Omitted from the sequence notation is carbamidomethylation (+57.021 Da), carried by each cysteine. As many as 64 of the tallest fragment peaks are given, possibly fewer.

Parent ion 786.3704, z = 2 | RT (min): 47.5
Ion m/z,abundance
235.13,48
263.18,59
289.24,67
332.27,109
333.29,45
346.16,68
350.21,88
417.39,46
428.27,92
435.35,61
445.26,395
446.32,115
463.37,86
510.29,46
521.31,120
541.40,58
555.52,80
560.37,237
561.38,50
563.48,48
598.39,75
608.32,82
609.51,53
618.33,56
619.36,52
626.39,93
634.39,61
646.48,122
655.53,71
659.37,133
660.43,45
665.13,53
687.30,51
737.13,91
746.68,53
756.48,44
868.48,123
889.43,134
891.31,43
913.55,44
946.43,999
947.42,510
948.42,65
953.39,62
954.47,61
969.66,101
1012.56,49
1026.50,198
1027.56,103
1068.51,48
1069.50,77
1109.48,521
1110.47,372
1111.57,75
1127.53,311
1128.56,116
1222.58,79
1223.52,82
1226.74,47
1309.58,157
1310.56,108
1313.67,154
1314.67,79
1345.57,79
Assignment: VYSLYGDDVDGVNR
Confidence: almost certain
Molecular formula: C68H102N18O25
Theoretical neutral mass: 1570.7264 Da
Error: -0.1 ppm
Matched intensity: 70%
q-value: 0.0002
Fragment annotation:
235.13  a2
263.18  b2
289.24  y2
332.27  b3-18
350.21  b3
428.27  y4-17
435.35  a4
445.26  y4
446.32  y4 M+1
463.37  b4
560.37  y5
561.38  y5 M+1
598.39  a5
608.32  b5-18
626.39  b5
646.48  y12-18^2
659.37  y6
660.43  y6 M+1
737.13  y13^2
756.48  y7-18
889.43  y8
913.55  b8
946.43  y9
947.42  y9 M+1
1012.56  b9
1109.48  y10
1110.47  y10 M+1
1127.53  b10
1128.56  b10 M+1
1222.58  y11
1309.58  y12
1310.56  y12 M+1

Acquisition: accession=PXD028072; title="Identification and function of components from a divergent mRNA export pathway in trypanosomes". Sampled organism(s): Trypanosoma cruzi Dm28c. Recorded for this sample: strain: Dm28c; genotype: wild type. Digested with trypsin. What were the spectra measured on? LTQ Orbitrap XL ETD. Low-resolution MS/MS; allow 0.5 m/z on fragment masses.